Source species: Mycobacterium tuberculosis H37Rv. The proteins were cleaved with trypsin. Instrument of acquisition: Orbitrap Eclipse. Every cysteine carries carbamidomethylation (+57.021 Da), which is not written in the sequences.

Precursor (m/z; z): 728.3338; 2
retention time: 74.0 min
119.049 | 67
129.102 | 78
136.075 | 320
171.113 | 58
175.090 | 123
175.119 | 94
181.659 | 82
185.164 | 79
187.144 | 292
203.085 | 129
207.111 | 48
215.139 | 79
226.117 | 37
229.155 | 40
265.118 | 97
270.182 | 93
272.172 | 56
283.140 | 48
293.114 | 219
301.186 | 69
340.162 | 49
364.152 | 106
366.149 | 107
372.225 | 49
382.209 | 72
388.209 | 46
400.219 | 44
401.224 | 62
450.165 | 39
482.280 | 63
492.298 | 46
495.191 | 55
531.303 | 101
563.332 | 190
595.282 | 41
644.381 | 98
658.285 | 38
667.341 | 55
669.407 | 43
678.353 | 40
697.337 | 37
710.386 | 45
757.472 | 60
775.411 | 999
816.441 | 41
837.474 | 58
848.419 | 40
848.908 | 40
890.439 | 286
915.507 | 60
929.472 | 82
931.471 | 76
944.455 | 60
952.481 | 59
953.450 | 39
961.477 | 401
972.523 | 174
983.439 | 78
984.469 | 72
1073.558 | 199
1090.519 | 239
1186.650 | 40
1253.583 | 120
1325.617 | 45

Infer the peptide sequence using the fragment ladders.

With m/z 728.3338 and charge 2+, the precursor has a neutral mass of 1454.653 Da.

Take water plus a proton (19.018) as the start and read the y series from the C-terminus:
y1 175.119: +156.101 = R
y? 492.298: +317.179 = a stretch that the mass alone does not identify
y? 563.332: +71.034 = A
y? 678.353: +115.021 = D
y? 775.411: +97.058 = P
y? 890.439: +115.028 = D
y? 961.477: +71.038 = A
y? 1090.519: +129.042 = E
y? 1253.583: +163.064 = Y
From the end of the y ladder to the whole peptide (MH+): 202.08 = a gap, perhaps A + M, or D + S, or T + T

b ladder from the N-terminus, baseline proton = 1.007:
b2 203.085: +202.078 = a gap, perhaps A + M, or D + S, or T + T
b3 366.149: +163.064 = Y
b4 495.191: +129.042 = E

Result: {202.078}YEADPDA{317.179}R, incomplete where a mass is shown.

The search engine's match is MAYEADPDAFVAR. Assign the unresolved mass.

MA weighs 202.078, for the gap of 202.078.
FVA weighs 317.174, for the gap of 317.179.
Its calculated mass is 1454.650 Da, and the precursor gives 1454.653.

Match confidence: 99%
Annotation: 175.119 is y1, 492.298 is y4, 563.332 is y5, 678.353 is y6, 775.411 is y7, 388.209 is y7^2, 890.439 is y8, 961.477 is y9, 1090.519 is y10, 1253.583 is y11, 203.085 is b2, 366.149 is b3, 495.191 is b4, 944.455 is y9-NH3, 175.090 is a2, 171.113 is internal-VA, 265.118 is internal-YE-CO, 293.114 is internal-YE, 364.152 is internal-AYE, 136.075 is immonium Y